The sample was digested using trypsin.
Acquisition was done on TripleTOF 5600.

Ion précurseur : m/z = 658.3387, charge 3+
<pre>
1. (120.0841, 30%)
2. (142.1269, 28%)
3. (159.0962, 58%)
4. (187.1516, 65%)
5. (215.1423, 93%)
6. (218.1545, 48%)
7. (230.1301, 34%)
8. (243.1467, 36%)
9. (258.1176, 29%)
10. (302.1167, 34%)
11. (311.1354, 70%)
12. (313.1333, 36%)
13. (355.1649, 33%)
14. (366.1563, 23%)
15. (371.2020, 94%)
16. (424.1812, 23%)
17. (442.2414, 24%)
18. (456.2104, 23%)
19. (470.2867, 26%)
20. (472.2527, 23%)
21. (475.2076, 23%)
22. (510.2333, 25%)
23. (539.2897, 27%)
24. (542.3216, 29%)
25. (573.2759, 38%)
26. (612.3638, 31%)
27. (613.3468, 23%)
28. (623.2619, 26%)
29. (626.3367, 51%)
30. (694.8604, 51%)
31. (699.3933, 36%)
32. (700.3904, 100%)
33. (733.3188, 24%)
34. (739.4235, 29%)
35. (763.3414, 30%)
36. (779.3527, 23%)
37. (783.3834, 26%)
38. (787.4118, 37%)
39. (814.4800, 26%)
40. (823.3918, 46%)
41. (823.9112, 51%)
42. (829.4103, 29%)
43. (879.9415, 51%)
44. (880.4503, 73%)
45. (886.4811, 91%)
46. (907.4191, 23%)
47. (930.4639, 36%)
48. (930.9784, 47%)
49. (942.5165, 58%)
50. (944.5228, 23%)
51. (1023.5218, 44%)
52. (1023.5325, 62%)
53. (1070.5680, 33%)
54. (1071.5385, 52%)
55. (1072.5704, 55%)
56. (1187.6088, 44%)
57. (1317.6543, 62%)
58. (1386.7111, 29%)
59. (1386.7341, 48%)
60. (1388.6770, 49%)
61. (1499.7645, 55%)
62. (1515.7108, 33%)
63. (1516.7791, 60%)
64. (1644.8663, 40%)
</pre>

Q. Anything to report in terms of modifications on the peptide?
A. No modification to report.

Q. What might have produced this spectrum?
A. LTLEQAMYHFISGYTAK
Conf.: 0.99

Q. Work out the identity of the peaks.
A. 120.0841 [F immonium], 215.1423 [b2], 218.1545 [y2], 539.2897 [y5], 787.4118 [b7], 823.3918 [y14++], 879.9415 [y15++], 880.4503 [y15++ isotope], 886.4811 [y8], 930.4639 [y16++], 1023.5325 [y9], 1317.6543 [y11], 1388.6770 [y12]

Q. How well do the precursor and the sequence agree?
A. Theory gives m/z 658.3328; the error is then +9.0 ppm.

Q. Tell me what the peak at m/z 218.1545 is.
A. Ion y2 is the peak at m/z 218.1545: the last 2 residues (AK), charge 1+.